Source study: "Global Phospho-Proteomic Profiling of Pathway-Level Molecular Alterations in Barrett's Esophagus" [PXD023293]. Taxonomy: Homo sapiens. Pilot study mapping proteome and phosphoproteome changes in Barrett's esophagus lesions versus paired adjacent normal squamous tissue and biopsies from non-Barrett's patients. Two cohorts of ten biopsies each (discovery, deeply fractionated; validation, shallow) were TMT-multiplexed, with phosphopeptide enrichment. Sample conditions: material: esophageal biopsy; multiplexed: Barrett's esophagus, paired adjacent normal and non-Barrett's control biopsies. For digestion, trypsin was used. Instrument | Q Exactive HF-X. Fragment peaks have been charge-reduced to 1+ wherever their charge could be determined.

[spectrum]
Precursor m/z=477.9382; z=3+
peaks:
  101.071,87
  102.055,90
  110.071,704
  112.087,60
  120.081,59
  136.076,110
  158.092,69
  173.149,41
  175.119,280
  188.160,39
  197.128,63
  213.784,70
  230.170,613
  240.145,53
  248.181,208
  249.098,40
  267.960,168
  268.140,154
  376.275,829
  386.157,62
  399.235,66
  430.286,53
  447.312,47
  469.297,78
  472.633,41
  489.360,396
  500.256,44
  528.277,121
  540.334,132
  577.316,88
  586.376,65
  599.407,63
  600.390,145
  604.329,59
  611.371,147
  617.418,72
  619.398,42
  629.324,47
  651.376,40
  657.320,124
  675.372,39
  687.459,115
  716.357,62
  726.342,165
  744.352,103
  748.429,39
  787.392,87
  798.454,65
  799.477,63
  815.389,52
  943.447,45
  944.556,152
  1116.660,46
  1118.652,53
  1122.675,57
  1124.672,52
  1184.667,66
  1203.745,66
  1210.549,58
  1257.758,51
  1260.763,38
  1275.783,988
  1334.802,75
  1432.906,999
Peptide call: RLEEESAQLK[+229.1629]
Probability: 99%
Competing matches: none
Mods: a TMT 6/10/11-plex tag on K10
Calculated monoisotopic mass: 1430.7932 Da
Cleavages seen: 7 of 9
Protein match: Rab GTPase-activating protein 1 (RABGAP1, Q9Y3P9)
Organism: Homo sapiens
Neutral mass: 1430.793 Da
Order not fixed by the main ion series: R1-E3
Matched peaks: 376.275 (y1) | 489.360 (y2) | 617.418 (y3) | 399.235 (b3) | 528.277 (b4) | 657.320 (b5) | 744.352 (b6) | 815.389 (b7) | 943.447 (b8) | 599.407 (y3-H2O) | 600.390 (y3-NH3) | 726.342 (b6-H2O) | 629.324 (a5) | 716.357 (a6) | 787.392 (a7) | 101.071 (imm(Q)) | 102.055 (imm(E)) | 112.087 (imm(R-NH3)) | 230.170 (cleaved tag)